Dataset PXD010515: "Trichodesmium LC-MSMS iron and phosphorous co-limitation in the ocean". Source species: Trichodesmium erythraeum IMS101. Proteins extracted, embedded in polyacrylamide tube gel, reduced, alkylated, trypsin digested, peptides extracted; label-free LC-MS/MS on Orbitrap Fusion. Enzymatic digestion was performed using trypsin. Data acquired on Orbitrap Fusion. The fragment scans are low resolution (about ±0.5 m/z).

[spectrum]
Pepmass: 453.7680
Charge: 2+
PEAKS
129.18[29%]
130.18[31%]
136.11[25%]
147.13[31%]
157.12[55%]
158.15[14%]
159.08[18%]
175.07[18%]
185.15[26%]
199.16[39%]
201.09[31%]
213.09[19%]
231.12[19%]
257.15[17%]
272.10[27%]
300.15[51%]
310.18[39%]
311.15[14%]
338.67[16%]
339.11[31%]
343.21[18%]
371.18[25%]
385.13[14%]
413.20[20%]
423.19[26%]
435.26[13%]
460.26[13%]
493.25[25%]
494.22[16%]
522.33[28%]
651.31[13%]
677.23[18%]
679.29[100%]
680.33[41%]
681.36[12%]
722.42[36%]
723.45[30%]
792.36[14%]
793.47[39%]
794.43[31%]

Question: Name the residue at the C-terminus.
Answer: It is lysine (K).

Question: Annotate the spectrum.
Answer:
* 147.13 = y_1
* 310.18 = y_2
* 423.19 = y_3
* 522.33 = y_4
* 651.31 = y_5
* 722.42 = y_6
* 793.47 = y_7
* 185.15 = b_2
* 385.13 = b_4
* 129.18 = y_1-H2O
* 157.12 = a_2
* 136.11 = imm Y

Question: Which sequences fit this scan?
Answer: {"LAAEVIYK": "99%"}

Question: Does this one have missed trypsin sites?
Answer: No.

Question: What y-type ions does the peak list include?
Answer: y1, y2, y3, y4, y5, y6 and y7.